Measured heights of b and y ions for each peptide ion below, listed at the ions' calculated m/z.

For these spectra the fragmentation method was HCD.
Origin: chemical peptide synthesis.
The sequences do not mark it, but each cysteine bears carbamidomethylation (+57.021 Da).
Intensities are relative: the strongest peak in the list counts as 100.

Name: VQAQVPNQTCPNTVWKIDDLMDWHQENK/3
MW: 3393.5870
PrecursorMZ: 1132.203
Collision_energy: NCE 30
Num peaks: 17
228.13 100 b2+
261.16 4 y2+
299.17 63 b3+
328.16 28 y5++
390.20 4 y3+
427.23 68 b4+
518.26 18 y4+
526.30 34 b5+
655.32 19 y5+
836.39 3 y13++
841.40 40 y6+
956.42 13 y7+
1087.46 4 y8+
1200.55 16 y9+
1315.57 4 y10+
1430.60 5 y11+
1435.16 12 y23++

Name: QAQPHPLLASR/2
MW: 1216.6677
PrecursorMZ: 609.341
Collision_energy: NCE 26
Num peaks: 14
175.12 18 y1+
200.10 10 b2+
262.15 2 y2+
328.16 35 b3+
333.19 7 y3+
397.24 10 y7++
445.76 25 y8++
446.27 13 y4+
509.79 11 y9++
562.27 9 b5+
656.41 54 y6+
793.47 7 y7+
890.52 100 y8+
1018.58 10 y9+

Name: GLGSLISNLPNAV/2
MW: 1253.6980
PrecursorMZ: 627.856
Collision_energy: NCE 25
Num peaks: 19
118.09 11 y1+
171.11 7 b2+
189.12 20 y2+
228.13 4 b3+
303.17 4 y3+
315.17 10 b4+
400.22 100 y4+
428.25 23 b5+
541.33 27 b6+
627.35 17 y6+
628.37 13 b7+
714.38 23 y7+
742.41 7 b8+
827.46 9 y8+
855.49 35 b9+
940.55 2 y9+
952.55 3 b10+
1066.59 24 b11+
1137.63 12 b12+

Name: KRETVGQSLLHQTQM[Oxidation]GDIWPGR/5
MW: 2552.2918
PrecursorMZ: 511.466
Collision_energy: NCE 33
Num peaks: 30
165.10 12 y3++
175.12 39 y1+
232.14 8 y2+
258.14 4 y4++
307.68 3 b5++
329.19 100 y3+
336.20 2 b6++
400.22 4 b7++
417.24 1 b11+++
443.74 4 b8++
459.92 2 b12+++
493.61 8 b13+++
500.28 7 b9++
515.27 28 y4+
536.29 11 b14+++
556.82 4 b10++
585.31 6 b15+++
604.31 4 b16+++
614.36 5 b5+
625.35 8 b11++
628.36 8 y5+
642.65 3 b17+++
671.38 1 b6+
689.38 6 b12++
739.91 6 b13++
743.38 3 y6+
799.44 2 b7+
800.40 2 y7+
803.94 12 b14++
963.48 10 b17++

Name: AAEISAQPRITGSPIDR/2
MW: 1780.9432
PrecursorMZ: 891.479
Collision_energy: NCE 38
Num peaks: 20
143.08 33 b2+
175.12 100 y1+
272.12 51 b3+
290.15 6 y2+
385.21 7 b4+
472.24 5 b5+
500.28 12 y4+
543.28 5 b6+
556.31 18 y10++
587.31 2 y5+
644.34 7 y6+
655.86 2 y12++
671.34 3 b7+
699.38 2 y13++
745.38 12 y7+
755.92 24 y14++
858.47 11 y8+
924.49 5 b9+
1282.68 7 b13+
1607.84 19 b16+